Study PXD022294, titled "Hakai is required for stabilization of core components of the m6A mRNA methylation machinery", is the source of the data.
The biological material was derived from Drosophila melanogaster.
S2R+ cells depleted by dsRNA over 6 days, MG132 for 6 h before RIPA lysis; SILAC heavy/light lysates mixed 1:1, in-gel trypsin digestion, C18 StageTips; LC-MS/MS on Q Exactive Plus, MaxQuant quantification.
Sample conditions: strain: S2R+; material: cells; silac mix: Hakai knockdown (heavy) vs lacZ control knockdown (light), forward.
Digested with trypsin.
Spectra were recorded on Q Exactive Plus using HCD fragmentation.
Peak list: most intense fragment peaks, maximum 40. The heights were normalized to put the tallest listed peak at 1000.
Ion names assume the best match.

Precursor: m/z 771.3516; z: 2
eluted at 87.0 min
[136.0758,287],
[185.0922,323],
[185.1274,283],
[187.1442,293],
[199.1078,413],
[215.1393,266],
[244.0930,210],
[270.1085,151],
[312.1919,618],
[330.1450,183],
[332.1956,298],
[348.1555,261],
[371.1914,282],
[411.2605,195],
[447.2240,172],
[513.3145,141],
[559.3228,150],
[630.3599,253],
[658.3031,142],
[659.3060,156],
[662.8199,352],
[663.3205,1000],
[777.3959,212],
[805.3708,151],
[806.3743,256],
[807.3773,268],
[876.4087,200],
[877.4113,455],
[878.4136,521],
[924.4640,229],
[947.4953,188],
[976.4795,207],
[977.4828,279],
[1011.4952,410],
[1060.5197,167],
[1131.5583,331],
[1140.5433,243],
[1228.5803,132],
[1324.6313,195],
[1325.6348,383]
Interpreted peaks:
- 185.1274: y_1
- 332.1956: y_2
- 559.3228: y_4
- 630.3599: y_5
- 777.3959: y_6
- 924.4640: y_7
- 1011.4952: y_8
- 1140.5433: y_9
- 947.4953: y_8-CH4SO
- 270.1085: b_3-H2O
Top candidate: ASENESFM(+15.99)ANIFR(+10.01) (99%)
Modifications: oxidation on M8 and a heavy SILAC label on R13; Formula: C59[13C]6H98N14[15N]4O23S; Theoretical neutral mass: 1540.6856 Da; Neutral mass: 1540.689 Da; Residues whose order the peaks leave open: A1-N4, N10-I11